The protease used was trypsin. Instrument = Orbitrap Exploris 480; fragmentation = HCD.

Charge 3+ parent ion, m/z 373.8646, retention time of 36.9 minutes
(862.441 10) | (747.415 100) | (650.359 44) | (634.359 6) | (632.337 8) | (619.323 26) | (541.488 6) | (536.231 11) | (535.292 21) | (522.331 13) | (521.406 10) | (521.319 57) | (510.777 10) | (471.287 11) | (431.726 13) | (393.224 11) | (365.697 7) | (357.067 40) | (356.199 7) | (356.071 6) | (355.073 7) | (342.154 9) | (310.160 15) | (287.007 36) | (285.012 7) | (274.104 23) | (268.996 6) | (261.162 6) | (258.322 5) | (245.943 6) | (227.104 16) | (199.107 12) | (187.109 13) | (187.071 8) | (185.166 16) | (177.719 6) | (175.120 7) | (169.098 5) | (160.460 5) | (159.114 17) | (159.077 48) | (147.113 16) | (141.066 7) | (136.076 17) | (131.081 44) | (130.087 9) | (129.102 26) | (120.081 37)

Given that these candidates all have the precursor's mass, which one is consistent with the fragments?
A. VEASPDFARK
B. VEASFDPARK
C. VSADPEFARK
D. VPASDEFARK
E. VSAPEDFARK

C, VSADPEFARK. The matched b and y ions number 3 for A, 1 for B, 8 for C, 4 for D and 6 for E.

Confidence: high, 99%
Peaks accounted for:
747.415  y6
521.319  y4
650.359  y5
120.081  immonium F
129.102  y1-18
274.104  internal SAD
159.114  a2
147.113  y1
431.726  y7^2
187.109  b2
862.441  y7
130.087  y1-17
365.697  y6-17^2
261.162  y4^2
169.098  b2-18